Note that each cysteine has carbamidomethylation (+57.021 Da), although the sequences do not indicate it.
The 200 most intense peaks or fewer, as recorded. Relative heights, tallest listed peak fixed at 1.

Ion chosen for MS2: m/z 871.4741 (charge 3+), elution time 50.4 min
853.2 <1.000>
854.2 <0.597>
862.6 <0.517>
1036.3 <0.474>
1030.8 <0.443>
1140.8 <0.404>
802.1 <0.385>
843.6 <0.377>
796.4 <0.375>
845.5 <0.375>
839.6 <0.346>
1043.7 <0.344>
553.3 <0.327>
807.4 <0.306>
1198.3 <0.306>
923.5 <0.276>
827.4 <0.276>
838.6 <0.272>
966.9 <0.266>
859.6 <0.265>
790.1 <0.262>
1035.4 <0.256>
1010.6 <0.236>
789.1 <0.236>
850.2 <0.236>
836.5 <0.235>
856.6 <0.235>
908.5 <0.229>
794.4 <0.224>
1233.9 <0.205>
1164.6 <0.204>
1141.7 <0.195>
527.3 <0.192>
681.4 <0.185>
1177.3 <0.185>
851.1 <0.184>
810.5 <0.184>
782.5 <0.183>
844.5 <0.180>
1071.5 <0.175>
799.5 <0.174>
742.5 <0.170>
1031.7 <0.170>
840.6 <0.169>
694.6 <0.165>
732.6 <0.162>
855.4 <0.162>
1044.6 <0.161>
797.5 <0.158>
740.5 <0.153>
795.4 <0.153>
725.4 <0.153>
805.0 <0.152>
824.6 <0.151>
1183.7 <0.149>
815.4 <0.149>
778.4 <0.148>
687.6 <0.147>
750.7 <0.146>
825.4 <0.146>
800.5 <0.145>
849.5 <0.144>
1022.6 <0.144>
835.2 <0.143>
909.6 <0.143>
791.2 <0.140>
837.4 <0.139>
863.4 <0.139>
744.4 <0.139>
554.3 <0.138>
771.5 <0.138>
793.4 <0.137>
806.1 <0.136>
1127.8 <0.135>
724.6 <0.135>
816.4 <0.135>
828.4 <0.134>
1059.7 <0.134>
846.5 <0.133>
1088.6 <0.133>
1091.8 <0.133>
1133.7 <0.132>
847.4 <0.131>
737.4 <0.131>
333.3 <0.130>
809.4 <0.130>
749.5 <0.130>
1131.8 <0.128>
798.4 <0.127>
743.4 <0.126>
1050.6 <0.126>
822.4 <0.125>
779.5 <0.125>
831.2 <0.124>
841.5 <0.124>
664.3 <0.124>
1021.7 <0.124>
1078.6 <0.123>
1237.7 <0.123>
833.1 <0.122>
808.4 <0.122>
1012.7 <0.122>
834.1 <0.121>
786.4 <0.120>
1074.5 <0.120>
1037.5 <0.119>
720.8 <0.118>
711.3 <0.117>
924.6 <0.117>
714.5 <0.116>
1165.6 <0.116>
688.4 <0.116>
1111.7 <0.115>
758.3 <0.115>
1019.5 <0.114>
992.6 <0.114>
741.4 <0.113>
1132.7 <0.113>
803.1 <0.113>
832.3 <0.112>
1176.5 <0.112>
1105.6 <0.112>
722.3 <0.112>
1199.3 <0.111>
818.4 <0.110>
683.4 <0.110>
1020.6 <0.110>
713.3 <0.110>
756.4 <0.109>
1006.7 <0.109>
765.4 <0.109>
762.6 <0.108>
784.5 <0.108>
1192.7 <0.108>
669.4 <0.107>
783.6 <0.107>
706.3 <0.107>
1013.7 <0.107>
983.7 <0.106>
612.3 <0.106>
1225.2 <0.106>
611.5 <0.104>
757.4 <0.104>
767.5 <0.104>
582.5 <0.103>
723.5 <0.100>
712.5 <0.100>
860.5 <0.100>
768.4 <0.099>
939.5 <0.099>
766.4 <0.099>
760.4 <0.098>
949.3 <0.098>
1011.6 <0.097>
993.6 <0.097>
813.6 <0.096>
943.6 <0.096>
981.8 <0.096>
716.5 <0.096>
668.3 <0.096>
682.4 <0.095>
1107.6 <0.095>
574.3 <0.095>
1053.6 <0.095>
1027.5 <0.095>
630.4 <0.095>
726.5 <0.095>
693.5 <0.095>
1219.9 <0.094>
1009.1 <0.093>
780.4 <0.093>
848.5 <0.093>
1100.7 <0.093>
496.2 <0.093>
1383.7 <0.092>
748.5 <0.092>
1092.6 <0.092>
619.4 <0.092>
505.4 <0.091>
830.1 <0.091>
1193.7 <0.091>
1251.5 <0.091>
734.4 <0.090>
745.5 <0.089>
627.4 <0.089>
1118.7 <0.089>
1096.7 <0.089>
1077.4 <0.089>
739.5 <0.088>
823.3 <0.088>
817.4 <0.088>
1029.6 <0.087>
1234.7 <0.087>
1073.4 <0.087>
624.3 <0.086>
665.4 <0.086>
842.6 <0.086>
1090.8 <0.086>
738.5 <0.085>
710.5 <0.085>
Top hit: SVKVLPWLSPEVLQQNLQGYDAK - 99%
PTMs: none; Monoisotopic mass: 2611.4010 Da; Explained intensity: 24%; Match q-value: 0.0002; Specificity: one end was not made by the enzyme
Annotation: 333.3 is y3 | 496.2 is y4 | 553.3 is y5 | 681.4 is y6 | 794.4 is y7 | 908.5 is y8 | 1036.3 is y9 | 1164.6 is y10 | 802.1 is y14²⁺ | 845.5 is y15²⁺ | 1043.7 is y18²⁺ | 527.3 is b5 | 624.3 is b6 | 810.5 is b7 | 923.5 is b8 | 1010.6 is b9 | 1107.6 is b10 | 789.1 is b14²⁺ | 853.2 is b15²⁺ | 1030.8 is b18²⁺ | 1140.8 is b20²⁺ | 1198.3 is b21²⁺ | 1233.9 is b22²⁺ | 554.3 is y5 isotope | 682.4 is y6 isotope | 909.6 is y8 isotope | 924.6 is b8 isotope | 1011.6 is b9 isotope | 1165.6 is y10 isotope

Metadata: Recorded for this sample: run type: standard; material: synthetic tryptic peptide pool. Run on Orbitrap Fusion ETD, fragmented with CID. Fragment tolerance: 0.5 m/z. Sample: chemically synthesised peptides.